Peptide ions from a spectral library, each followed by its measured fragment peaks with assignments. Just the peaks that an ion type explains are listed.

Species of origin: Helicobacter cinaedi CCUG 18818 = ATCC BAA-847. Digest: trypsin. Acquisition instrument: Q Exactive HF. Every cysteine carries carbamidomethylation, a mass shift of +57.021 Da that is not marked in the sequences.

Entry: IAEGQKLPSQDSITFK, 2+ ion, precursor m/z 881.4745
1263.693 = 11% "y11"
1135.601 = 30% "y10"
1022.515 = 100% "y9"
1004.494 = 6% "y9-H2O"
925.468 = 4% "y8"
872.454 = 3% "p-H2O^2+"
825.422 = 5% "y15^2+ 13C"
824.922 = 3% "y15^2+"
789.407 = 5% "y14^2+"
740.431 = 39% "b7"
723.408 = 4% "b7-NH3"
722.423 = 15% "b7-H2O"
712.437 = 6% "a7"
710.373 = 6% "y6"
627.823 = 4% "b12^2+"
627.349 = 15% "b6"
618.816 = 3% "b12-H2O^2+"
609.335 = 5% "b6-H2O"
595.344 = 17% "y5"
584.300 = 4% "b11^2+"
515.209 = 3% "internal PSQDS"
508.312 = 3% "y4"
499.255 = 11% "b5"
454.232 = 4% "y8-H2O^2+"
428.179 = 7% "internal PSQD"
427.267 = 8% "internal GQKL"
395.230 = 21% "y3"
386.169 = 9% "internal AEGQ"
371.194 = 4% "b4"
315.131 = 5% "internal EGQ"
314.176 = 7% "b3"
297.119 = 6% "internal EGQ-H2O"
294.182 = 17% "y2"
258.108 = 4% "internal AEG"
257.162 = 3% "internal QK"
201.087 = 4% "internal AE"
186.088 = 6% "internal GQ"
185.129 = 14% "b2"
157.134 = 7% "a2"
147.113 = 15% "y1"
130.087 = 6% "y1-NH3"
129.102 = 26% "y1-H2O"
120.081 = 5% "imm(F)"
Probability correct: 99%

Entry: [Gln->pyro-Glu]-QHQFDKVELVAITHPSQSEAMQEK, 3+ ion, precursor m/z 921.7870
1372.613 = 16% "y12"
1278.657 = 15% "b11"
1271.562 = 11% "y11"
1207.607 = 15% "b10"
1134.511 = 100% "y10"
1115.057 = 14% "b20^2+"
1108.540 = 13% "b9"
1037.454 = 15% "y9"
995.463 = 11% "b8"
866.417 = 10% "b7"
822.368 = 10% "y7"
767.351 = 11% "b6"
639.828 = 15% "b11^2+"
639.251 = 25% "b5"
606.292 = 12% "y5"
554.776 = 10% "b9^2+"
535.250 = 11% "y4"
524.221 = 12% "b4"
387.185 = 13% "y3-NH3"
386.202 = 14% "y3-H2O"
377.156 = 55% "b3"
258.146 = 15% "y2-H2O"
249.098 = 31% "b2"
221.103 = 13% "a2"
147.113 = 25% "y1"
130.086 = 10% "y1-NH3"
129.102 = 20% "y1-H2O"
110.072 = 49% "imm(H)"
Probability correct: 99%